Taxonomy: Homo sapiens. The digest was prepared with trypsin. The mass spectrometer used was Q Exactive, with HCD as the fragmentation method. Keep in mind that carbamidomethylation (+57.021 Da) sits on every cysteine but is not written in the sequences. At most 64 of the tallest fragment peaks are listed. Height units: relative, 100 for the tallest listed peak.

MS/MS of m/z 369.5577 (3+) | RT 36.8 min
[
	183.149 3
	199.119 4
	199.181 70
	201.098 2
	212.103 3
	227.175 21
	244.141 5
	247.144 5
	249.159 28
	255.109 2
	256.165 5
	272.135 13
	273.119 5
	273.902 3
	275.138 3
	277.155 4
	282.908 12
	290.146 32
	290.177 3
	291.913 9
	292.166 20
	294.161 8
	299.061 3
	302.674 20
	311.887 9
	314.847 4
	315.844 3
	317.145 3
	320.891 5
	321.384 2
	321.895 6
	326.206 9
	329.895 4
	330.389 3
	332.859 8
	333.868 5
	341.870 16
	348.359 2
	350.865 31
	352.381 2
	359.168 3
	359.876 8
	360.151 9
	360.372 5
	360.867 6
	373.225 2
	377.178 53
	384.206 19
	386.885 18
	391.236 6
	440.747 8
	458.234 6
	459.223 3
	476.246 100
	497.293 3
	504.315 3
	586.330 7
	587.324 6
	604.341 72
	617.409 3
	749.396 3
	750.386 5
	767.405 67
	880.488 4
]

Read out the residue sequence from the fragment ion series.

The precursor ion at m/z 369.5577 carries charge 3+, so its neutral mass is 1105.651 Da.

y fragments, read from the C-terminus, starting with one water and one proton (19.018):
y2 290.146: +271.128 = a gap, perhaps D + R
y3 377.178: +87.032 = S
y4 476.246: +99.068 = V
y5 604.341: +128.095 = K
y6 767.405: +163.064 = Y
y7 880.488: +113.083 = L/I
Going from the last y ion to the whole peptide (MH+): 226.17 = a gap consistent with L/I + L/I

Sequence with mass gaps: <gap 226.17>LYKVS<gap 271.128>. Each L may be isoleucine.

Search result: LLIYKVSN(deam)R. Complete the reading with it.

LL accounts for the 226.17 gap (calc. 226.168).
N(deam)R accounts for the 271.128 gap (calc. 271.128).
The peptide's calculated mass is 1105.650 Da.

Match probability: 99%
Fragment annotation: 199.181 (a2), 227.175 (b2), 249.159 (int. IY-CO), 272.135 (y2-H2O), 273.119 (y2-NH3), 277.155 (int. IY), 290.146 (y2), 292.166 (int. YK), 294.161 (y5-NH3 2+), 302.674 (y5 2+), 359.168 (y3-H2O), 360.151 (y3-NH3), 377.178 (y3), 384.206 (y6 2+), 391.236 (int. YKV), 440.747 (y7 2+), 458.234 (y4-H2O), 459.223 (y4-NH3), 476.246 (y4), 497.293 (y8 2+), 504.315 (int. IYKV), 586.330 (y5-H2O), 604.341 (y5), 749.396 (y6-H2O), 767.405 (y6), 880.488 (y7)